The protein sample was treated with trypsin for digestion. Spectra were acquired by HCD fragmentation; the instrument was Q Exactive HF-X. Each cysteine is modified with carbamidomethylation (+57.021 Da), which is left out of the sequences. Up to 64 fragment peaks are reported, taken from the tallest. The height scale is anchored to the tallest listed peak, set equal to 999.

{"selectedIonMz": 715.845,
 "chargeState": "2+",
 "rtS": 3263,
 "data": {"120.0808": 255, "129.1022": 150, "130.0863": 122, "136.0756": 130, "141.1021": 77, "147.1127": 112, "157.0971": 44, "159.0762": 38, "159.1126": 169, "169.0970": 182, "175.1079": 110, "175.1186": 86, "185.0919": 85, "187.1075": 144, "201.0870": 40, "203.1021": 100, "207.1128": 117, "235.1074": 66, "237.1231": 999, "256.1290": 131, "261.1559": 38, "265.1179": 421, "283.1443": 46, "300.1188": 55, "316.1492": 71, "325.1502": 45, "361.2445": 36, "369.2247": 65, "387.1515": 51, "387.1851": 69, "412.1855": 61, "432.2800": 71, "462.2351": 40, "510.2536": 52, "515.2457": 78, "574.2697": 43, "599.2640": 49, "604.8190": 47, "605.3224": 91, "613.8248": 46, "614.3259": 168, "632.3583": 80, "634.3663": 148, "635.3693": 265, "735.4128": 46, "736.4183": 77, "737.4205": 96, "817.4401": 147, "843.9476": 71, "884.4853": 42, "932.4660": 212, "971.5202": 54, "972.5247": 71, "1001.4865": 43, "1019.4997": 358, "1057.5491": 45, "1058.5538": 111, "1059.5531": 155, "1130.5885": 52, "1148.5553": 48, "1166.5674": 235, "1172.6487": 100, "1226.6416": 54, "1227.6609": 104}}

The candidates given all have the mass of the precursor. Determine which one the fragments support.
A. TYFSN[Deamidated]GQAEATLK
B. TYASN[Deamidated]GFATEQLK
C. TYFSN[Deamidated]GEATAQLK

Option: A; peptide: TYFSN[Deamidated]GQAEATLK.

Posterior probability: 99%
Annotation: 120.0808 (immonium F) | 129.1022 (y1-H2O) | 130.0863 (y1-NH3) | 136.0756 (immonium Y) | 147.1127 (y1) | 201.0870 (int. AE) | 207.1128 (int. FS-CO) | 235.1074 (int. FS) | 237.1231 (a2) | 265.1179 (b2) | 361.2445 (y3) | 412.1855 (b3) | 432.2800 (y4) | 510.2536 (y10 2+) | 632.3583 (y6) | 817.4401 (y8) | 932.4660 (y9) | 1001.4865 (y10-H2O) | 1019.4997 (y10) | 1148.5553 (y11-H2O) | 1166.5674 (y11)